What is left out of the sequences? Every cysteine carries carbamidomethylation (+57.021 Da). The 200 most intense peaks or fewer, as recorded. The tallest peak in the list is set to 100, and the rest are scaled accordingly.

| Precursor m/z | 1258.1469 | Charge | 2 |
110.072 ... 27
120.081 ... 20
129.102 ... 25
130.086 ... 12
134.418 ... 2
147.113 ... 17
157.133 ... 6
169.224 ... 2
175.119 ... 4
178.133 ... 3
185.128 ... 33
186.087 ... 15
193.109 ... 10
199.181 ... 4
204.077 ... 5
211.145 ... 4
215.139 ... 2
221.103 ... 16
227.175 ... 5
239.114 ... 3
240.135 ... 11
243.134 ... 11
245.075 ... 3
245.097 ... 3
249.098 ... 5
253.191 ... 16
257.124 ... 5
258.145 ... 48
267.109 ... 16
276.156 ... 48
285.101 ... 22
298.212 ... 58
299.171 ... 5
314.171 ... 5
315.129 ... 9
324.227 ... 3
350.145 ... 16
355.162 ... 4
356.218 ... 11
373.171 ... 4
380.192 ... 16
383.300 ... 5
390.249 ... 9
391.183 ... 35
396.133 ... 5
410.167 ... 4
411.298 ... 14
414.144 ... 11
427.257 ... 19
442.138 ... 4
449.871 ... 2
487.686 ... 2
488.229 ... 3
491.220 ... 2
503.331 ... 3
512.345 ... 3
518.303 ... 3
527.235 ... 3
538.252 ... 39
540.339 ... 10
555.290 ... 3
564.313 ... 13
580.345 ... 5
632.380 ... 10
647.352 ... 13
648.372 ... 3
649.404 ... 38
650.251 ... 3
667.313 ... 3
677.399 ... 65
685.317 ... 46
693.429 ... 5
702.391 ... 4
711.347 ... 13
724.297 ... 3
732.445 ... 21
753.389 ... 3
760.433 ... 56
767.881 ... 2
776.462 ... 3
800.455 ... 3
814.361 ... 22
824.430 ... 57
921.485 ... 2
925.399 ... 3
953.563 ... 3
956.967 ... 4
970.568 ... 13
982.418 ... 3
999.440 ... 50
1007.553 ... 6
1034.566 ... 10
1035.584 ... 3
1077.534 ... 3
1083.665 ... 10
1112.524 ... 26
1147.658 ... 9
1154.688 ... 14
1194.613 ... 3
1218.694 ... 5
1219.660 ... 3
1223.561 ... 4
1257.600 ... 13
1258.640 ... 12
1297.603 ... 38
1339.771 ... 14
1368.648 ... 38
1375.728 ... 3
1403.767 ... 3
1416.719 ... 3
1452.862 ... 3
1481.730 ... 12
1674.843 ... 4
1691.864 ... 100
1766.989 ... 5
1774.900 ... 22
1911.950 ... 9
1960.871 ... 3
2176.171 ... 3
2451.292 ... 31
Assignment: LAIIEHM(ox)PLLAGQLGQEFFDEK, probability 0.99
Modified residues: oxidation on M7
Molecular formula: C115H179N27O34S
Precursor error: -1.4 ppm
Matched intensity: 79%
Bond coverage: 18 of 21
Precursor neutral mass: 2514.279 Da
Identified fragments: 110.072 = imm H | 120.081 = imm F | 129.102 = y1-H2O | 130.086 = y1-NH3 | 147.113 = y1 | 157.133 = a2 | 185.128 = b2 | 186.087 = int(GQ) | 199.181 = int(II-CO) | 211.145 = int(PL) | 215.139 = int(IE-CO) | 227.175 = int(II) | 239.114 = int(EH-CO) | 243.134 = int(IE) | 245.075 = int(DE) | 245.097 = int(M(ox)P) | 249.098 = int(EH-H2O) | 257.124 = int(AGQ) | 258.145 = y2-H2O | 267.109 = int(EH) | 276.156 = y2 | 285.101 = int(HM(ox)) | 298.212 = b3 | 299.171 = int(GQL) | 315.129 = int(GQE) | 324.227 = int(PLL) | 356.218 = int(IIE) | 373.171 = y3-H2O | 380.192 = int(IEH) | 383.300 = a4 | 391.183 = y3 | 396.133 = int(EHM(ox)-H2O) | 411.298 = b4 | 414.144 = int(EHM(ox)) | 427.257 = int(AIIE) | 512.345 = a5 | 538.252 = y4 | 540.339 = b5 | 580.345 = int(PLLAGQ) | 649.404 = a6 | 667.313 = y5-H2O | 677.399 = b6 | 685.317 = y5 | 702.391 = b13++ | 760.433 = b7-CH4SO | 814.361 = y6 | 824.430 = b7 | 921.485 = b8 | 925.399 = y7-NH3 | 970.568 = b9-CH4SO | 982.418 = y8-NH3 | 999.440 = y8 | 1034.566 = b9 | 1112.524 = y9 | 1147.658 = b10 | 1154.688 = b11-CH4SO | 1218.694 = b11 | 1223.561 = y10-NH3 | 1297.603 = y11 | 1339.771 = b13-CH4SO | 1368.648 = y12 | 1403.767 = b13 | 1452.862 = b14-CH4SO | 1481.730 = y13 | 1674.843 = y15-NH3 | 1691.864 = y15 | 1766.989 = b17-CH4SO | 1774.900 = y16-CH4SO | 1911.950 = y17-CH4SO

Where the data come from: Organisms in this study: Spodoptera frugiperda and Trichoplusia ni. The sample: strain: Sf21; material: cells; extract: tryptic peptides, high pH reversed-phase prefractionated; method: MaxQuant Andromeda peak list, HCD FTMS. Proteins were subjected to digestion with trypsin. Charge deconvolution was applied to those fragments whose charge was readable.